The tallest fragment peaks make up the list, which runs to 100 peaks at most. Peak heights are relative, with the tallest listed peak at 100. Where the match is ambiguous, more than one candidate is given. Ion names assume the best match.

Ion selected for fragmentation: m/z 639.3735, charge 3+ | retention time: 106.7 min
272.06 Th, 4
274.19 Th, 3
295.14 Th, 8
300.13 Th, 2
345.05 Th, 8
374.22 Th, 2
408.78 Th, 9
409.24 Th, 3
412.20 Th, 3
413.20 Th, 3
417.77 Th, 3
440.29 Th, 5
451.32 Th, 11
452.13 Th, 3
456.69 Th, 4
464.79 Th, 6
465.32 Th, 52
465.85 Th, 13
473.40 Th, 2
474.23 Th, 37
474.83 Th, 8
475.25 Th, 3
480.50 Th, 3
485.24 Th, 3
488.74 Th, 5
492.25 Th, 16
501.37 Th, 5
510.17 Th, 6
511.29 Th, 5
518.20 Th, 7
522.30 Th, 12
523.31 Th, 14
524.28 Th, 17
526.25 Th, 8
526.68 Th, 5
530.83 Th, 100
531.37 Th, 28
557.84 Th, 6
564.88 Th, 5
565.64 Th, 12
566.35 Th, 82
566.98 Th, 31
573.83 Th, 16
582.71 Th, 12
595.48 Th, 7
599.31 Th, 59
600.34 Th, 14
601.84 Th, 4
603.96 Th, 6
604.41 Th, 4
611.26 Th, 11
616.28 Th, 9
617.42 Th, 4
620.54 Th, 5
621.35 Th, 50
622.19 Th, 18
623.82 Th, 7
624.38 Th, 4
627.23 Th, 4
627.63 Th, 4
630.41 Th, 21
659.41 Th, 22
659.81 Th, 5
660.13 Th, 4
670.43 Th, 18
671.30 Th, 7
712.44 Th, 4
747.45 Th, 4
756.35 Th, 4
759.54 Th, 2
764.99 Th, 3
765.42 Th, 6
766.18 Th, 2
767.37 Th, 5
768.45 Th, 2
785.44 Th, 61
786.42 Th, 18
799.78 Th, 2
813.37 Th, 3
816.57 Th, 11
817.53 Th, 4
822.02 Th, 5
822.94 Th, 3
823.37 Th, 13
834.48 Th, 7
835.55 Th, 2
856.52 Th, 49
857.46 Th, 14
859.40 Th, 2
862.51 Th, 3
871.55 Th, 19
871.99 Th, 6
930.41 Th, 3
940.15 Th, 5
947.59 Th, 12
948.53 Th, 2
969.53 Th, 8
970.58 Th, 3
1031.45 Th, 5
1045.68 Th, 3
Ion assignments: 274.19: y2 | 530.83: b7 2+ | 566.35: b8 2+ | 599.31: y5 | 600.34: y5 iso1 | 616.28: b3-H2O | 617.42: b3-H2O iso1 | 659.41: b10 2+ | 670.43: y6 | 671.30: y6 iso1 | 747.45: b4 | 785.44: y7 | 786.42: y7 iso1 | 816.57: b5-H2O | 817.53: b5-H2O iso1 | 834.48: b5 | 835.55: b5 iso1 | 856.52: y8 | 857.46: y8 iso1 | 871.55: b14 2+ | 947.59: b6 | 948.53: b6 iso1 | 969.53: y9 | 970.58: y9 iso1
Assignment: [TMTpro]-ETVLSLLADAPDLVR - very strong
Modifications: a TMTpro tag on the N-terminus | Elemental formula: C79[13C]7H147N19[15N]2O27 | Monoisotopic mass: 1915.0951 Da | Precursor mass error: +1.9 ppm | Bonds covered: 9 of 14 | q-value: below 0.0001 | Protein's organism: Streptomyces formicae | Neutral mass: 1915.099 Da

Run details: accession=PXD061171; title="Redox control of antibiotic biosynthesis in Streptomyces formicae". Sample species: Streptomyces formicae. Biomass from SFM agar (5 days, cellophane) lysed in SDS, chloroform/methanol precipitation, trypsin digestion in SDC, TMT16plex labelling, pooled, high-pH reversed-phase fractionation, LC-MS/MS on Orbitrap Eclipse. Recorded for this sample: material: whole-cell biomass; medium: SFM agar; time: 5 days growth. Protein digestion was performed with trypsin. Peptides were fragmented with CID and the spectra were recorded on Orbitrap Eclipse. Fragment masses are of low resolution, good to about 0.5 m/z.